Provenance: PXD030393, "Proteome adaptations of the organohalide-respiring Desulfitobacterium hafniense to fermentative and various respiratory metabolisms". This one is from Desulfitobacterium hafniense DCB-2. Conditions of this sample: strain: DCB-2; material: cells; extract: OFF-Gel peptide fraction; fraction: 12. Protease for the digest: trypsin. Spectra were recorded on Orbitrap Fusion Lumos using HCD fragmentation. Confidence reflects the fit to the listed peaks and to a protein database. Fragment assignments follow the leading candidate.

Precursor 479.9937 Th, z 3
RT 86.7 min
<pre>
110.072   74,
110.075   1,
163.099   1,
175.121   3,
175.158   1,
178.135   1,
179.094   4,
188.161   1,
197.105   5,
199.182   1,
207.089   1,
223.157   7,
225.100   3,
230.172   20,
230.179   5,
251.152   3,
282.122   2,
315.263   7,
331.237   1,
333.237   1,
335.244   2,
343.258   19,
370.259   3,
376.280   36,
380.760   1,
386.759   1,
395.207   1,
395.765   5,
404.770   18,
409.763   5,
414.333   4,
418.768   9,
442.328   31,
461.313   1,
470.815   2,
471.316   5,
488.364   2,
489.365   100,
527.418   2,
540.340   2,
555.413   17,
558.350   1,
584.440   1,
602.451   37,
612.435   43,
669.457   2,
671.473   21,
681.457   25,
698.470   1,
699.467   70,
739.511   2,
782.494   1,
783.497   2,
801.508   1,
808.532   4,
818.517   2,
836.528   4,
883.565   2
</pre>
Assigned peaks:
489.37: y2
110.07: Imm-H
699.47: b5
612.44: b4
602.45: y3
376.28: y1
442.33: b2
681.46: b5-H2O
671.47: a5
230.17: tag ion
343.26: b1
404.77: y5-H2O++
555.41: b3
418.77: b6++
223.16: int HI-CO
315.26: a1
409.76: b6-H2O++
197.11: int SH-CO
808.53: y5-H2O
836.53: b6
414.33: a2
225.10: int SH
251.15: int HI
370.26: y4++
527.42: a3
883.57: y6
739.51: y4
818.52: b6-H2O
282.12: int GSH
207.09: int SH-H2O
395.21: int IGSH
584.44: y3-H2O
Proposed peptide: [TMT6plex]-IVIGSHILK[TMT6plex]
Posterior probability: 99%
PTMs: a TMT 6/10/11-plex tag on the N-terminus and a TMT 6/10/11-plex tag on K9; Chemical formula: C62[13C]8H122N14[15N]2O15; Theoretical neutral mass: 1436.9485 Da; Mass error: +7.5 ppm; Matched intensity: 92%; Backbone bonds with an ion: 8 of 8; Source protein: Acyl-CoA dehydrogenase domain protein (Dhaf_2863, B8FXG7); Position in protein: 371-379; Protein's organism: Desulfitobacterium hafniense; Observed mass: 1436.959 Da